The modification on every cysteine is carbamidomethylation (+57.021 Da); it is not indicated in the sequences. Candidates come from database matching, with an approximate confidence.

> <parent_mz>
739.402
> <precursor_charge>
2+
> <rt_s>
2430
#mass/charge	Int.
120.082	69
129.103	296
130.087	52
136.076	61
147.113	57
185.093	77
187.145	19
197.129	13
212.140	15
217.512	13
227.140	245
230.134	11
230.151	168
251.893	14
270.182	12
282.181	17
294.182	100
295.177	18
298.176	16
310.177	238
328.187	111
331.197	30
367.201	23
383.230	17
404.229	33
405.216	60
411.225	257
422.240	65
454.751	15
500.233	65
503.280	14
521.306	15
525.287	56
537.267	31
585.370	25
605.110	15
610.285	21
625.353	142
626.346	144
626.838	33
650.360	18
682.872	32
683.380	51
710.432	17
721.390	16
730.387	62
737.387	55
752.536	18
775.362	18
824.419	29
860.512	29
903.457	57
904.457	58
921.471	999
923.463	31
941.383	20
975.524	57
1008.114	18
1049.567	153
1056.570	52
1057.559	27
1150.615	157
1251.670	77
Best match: [Acetyl]-ALTTKPSSLDQFK
How sure: very high, 99%
Calculated monoisotopic mass: 1476.7824 Da | Share of listed intensity explained: 78% | Measured neutral mass: 1476.789 Da
Identified fragments:
* 147.113 = y1
* 294.182 = y2
* 422.240 = y3
* 537.267 = y4
* 650.360 = y5
* 737.387 = y6
* 824.419 = y7
* 921.471 = y8
* 1049.567 = y9
* 525.287 = y9++
* 1150.615 = y10
* 1251.670 = y11
* 682.872 = y12++
* 227.140 = b2
* 328.187 = b3
* 1056.570 = b10
* 129.103 = y1-H2O
* 130.087 = y1-NH3
* 404.229 = y3-H2O
* 405.216 = y3-NH3
* 903.457 = y8-H2O
* 310.177 = b3-H2O
* 411.225 = b4-H2O
* 185.093 = internal PS
* 212.140 = internal TK-H2O
* 230.151 = internal TK
* 331.197 = internal TTK
* 500.233 = internal PSSLD
* 120.082 = imm. F
* 904.457 = y8-H2O 13C

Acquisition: Sample source (organism): Homo sapiens. Peptides were produced with trypsin as the protease. How were the ions fragmented? By HCD.